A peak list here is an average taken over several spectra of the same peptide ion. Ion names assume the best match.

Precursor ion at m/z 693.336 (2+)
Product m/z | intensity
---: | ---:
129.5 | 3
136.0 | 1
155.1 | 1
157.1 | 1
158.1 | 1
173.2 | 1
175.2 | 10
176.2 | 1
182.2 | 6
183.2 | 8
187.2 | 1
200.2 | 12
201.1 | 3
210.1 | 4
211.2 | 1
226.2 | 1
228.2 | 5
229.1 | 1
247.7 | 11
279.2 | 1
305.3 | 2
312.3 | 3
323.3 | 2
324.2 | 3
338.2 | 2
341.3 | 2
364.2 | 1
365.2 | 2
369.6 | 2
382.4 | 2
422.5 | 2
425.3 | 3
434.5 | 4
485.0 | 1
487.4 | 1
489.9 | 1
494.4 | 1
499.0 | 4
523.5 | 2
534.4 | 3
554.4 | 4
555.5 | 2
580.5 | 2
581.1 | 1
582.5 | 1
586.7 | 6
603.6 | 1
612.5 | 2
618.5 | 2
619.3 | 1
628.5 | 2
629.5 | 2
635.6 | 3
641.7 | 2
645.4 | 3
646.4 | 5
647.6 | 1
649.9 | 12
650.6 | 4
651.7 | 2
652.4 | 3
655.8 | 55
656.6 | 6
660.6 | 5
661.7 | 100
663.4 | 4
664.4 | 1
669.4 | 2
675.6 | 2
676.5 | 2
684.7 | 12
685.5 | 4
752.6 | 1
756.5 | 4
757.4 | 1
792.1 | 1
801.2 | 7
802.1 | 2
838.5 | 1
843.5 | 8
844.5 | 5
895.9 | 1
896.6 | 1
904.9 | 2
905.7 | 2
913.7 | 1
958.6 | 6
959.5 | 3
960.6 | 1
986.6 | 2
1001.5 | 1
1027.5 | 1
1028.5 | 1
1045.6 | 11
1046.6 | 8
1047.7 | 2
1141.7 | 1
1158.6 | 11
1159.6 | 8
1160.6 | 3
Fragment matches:
- y1, 175.2
- a2, 200.2
- b2-H2O, 210.1
- b2, 228.2
- y2, 312.3
- b3-H2O, 323.3
- b3-NH3, 324.2
- y3, 425.3
- y9²⁺, 523.5
- y4, 554.4
- y4 13C, 555.5
- y5-NH3, 652.4
- precursor-H2O²⁺, 684.7
- y6, 756.5
- y6 13C, 757.4
- y7, 843.5
- y7 13C, 844.5
- y8, 958.6
- y8 13C, 959.5
- y9, 1045.6
- y10, 1158.6
- y10 13C, 1159.6
Candidate: QVLSDSSDEIHR
Match confidence: very strong, 99%
Runners-up: none found
Cleavages seen: 9 of 11

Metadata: organism=Zea mays. MS/MS fragmentation: HCD. The fragment scans are low resolution (about ±0.5 m/z).